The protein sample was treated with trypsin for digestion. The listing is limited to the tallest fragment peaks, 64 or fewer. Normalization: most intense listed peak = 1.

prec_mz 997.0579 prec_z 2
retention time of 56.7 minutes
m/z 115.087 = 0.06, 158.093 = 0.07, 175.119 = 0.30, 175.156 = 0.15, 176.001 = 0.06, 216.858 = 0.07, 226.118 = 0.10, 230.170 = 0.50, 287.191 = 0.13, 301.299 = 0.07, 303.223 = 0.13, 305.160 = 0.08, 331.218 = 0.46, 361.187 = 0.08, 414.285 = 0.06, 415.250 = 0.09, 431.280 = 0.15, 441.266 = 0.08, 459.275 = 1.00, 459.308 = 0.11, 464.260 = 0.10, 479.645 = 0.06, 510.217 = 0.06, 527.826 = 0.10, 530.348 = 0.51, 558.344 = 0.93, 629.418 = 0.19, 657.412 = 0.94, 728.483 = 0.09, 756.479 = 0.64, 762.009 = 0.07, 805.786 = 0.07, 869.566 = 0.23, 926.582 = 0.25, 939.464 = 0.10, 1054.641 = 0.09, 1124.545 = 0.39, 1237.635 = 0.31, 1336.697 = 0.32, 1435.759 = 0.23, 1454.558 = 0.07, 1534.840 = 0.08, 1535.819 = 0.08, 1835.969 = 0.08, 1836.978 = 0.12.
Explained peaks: y1+ +R (175.12), y4+ +AAF (464.26), y9+ (939.46), y12+ +GAG (1124.55), y13+ +L (1237.64), y14+ +V (1336.70), y15+ +V (1435.76), y16+ +V (1534.84), b1+ +(+229.16)-T (331.22), b2+ +Q (459.28), b3+ +V (558.34), b4+ +V (657.41), b5+ +V (756.48), b6+ +L (869.57), b7+ +G (926.58), b9+ +AG (1054.64), y1-NH3+ (158.09), y2-NH3+ (305.16), b2-H2O+ (441.27), a1+ (303.22), a2+ (431.28), a3+ (530.35), a4+ (629.42), a5+ (728.48), internal AGP (226.12), whole tag (230.17)
Best match: (+229.16)-TQVVVLGAGPAGYSAAFR
Probability correct: 99%
Close rivals: none
Calculated monoisotopic mass: 1992.0996 Da
Mass error: +0.9 ppm
Intensity explained: 84%
Precursor neutral mass: 1992.101 Da